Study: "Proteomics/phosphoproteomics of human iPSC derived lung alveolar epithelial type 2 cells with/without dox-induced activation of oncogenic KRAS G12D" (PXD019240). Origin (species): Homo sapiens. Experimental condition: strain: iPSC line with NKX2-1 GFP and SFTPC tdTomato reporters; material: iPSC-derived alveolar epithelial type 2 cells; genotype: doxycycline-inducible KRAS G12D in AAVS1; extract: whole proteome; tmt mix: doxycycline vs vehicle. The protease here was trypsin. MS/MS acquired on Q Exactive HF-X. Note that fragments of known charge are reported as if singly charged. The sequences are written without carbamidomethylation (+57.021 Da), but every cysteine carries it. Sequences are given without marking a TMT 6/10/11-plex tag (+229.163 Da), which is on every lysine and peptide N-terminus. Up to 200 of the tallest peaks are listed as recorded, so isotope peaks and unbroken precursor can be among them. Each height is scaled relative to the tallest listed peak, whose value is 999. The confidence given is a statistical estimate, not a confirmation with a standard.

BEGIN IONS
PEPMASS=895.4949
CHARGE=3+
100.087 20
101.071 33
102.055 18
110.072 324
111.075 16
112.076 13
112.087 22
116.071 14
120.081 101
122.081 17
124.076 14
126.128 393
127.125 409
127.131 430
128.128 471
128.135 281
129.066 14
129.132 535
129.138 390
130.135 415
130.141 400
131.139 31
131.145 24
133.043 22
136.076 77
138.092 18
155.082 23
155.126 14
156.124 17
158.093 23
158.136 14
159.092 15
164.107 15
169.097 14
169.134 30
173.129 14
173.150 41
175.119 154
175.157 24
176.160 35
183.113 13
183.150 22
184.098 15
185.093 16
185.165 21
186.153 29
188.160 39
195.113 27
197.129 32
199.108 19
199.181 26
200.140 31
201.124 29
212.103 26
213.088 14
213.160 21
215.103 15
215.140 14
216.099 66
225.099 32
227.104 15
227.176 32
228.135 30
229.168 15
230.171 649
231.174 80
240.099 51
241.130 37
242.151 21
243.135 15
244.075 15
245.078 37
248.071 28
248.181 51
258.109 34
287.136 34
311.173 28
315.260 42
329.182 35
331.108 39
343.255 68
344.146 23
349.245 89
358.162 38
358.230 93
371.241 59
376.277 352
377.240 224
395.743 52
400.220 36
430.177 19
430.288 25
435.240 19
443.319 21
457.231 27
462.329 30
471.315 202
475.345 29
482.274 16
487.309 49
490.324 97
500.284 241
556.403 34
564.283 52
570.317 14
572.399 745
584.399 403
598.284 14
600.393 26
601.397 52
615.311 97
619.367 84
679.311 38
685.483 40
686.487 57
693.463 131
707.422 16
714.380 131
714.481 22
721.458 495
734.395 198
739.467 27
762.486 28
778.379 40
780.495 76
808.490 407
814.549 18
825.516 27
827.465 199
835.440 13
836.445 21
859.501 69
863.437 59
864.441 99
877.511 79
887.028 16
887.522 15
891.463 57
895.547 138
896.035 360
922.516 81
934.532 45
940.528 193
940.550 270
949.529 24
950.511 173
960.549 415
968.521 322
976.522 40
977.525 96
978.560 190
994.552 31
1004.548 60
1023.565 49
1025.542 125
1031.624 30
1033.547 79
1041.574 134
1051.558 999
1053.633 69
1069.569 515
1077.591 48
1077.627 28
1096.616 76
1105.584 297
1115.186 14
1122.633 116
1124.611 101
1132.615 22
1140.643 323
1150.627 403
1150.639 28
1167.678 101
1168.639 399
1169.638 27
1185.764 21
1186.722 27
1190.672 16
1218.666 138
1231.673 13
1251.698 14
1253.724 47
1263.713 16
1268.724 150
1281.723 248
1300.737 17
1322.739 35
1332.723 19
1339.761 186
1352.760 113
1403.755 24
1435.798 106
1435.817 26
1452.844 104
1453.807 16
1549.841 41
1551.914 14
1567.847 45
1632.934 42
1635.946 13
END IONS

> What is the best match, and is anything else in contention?
1. QLLHSCTVIATNILLVDEIM(+15.99)R (confidence 0.99)

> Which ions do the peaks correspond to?
m/z 175.119: y1
m/z 435.240: y3
m/z 564.283: y4
m/z 679.311: y5
m/z 778.379: y6
m/z 891.463: y7
m/z 1004.548: y8
m/z 1231.673: y10
m/z 1332.723: y11
m/z 1403.755: y12
m/z 358.230: b1
m/z 471.315: b2
m/z 584.399: b3
m/z 721.458: b4
m/z 808.490: b5
m/z 968.521: b6
m/z 1069.569: b7
m/z 1168.639: b8
m/z 1281.723: b9
m/z 1352.760: b10
m/z 1453.807: b11
m/z 1567.847: b12
m/z 158.093: y1-NH3
m/z 371.241: y3-CH4SO
m/z 500.284: y4-CH4SO
m/z 615.311: y5-CH4SO
m/z 714.380: y6-CH4SO
m/z 827.465: y7-CH4SO
m/z 940.550: y8-CH4SO
m/z 1053.633: y9-CH4SO
m/z 1167.678: y10-CH4SO
m/z 1268.724: y11-CH4SO
m/z 1339.761: y12-CH4SO
m/z 1452.844: y13-CH4SO
m/z 1551.914: y14-CH4SO
m/z 395.743: b5-H2O^2
m/z 950.511: b6-H2O
m/z 1051.558: b7-H2O
m/z 1150.627: b8-H2O
m/z 1263.713: b9-H2O
m/z 1435.798: b11-H2O
m/z 1549.841: b12-H2O
m/z 443.319: a2
m/z 556.403: a3
m/z 693.463: a4
m/z 780.495: a5
m/z 940.528: a6
m/z 1041.574: a7
m/z 1140.643: a8
m/z 1253.724: a9
m/z 173.129: internal-TV-CO
m/z 183.113: internal-TV-H2O
m/z 185.165: internal-VI-CO
m/z 199.181: internal-LL-CO
m/z 200.140: internal-NI-CO
m/z 201.124: internal-TV
m/z 213.160: internal-VI
m/z 215.103: internal-VD
m/z 215.140: internal-EI-CO
m/z 216.099: internal-TN
m/z 225.099: internal-HS
m/z 227.176: internal-LL
m/z 228.135: internal-NI
m/z 243.135: internal-EI
m/z 245.078: internal-DE
m/z 248.071: internal-SC
m/z 287.136: internal-ATN
m/z 311.173: internal-TNI-H2O
m/z 329.182: internal-TNI
m/z 344.146: internal-VDE
m/z 358.162: internal-DEI
m/z 400.220: internal-IATN
m/z 457.231: internal-LVDE
m/z 101.071: Q immonium
m/z 102.055: E immonium
m/z 110.072: H immonium
m/z 112.087: R-NH3 immonium
m/z 133.043: C(cam) immonium
m/z 230.171: cleaved tag
m/z 126.128: reporter ion
m/z 127.125: reporter ion
m/z 127.131: reporter ion
m/z 128.128: reporter ion
m/z 128.135: reporter ion
m/z 129.132: reporter ion
m/z 129.138: reporter ion
m/z 130.135: reporter ion
m/z 130.141: reporter ion
m/z 131.139: reporter ion
m/z 131.145: reporter ion
m/z 111.075: H immonium+i
m/z 231.174: cleaved tag+i
m/z 1169.638: b8+i

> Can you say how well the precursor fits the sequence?
m/z (calc) = 895.4941; error = +0.9 ppm.

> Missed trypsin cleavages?
No site was missed.

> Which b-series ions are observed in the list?
b1, b2, b3, b4, b5, b6, b7, b8, b9, b10, b11 and b12.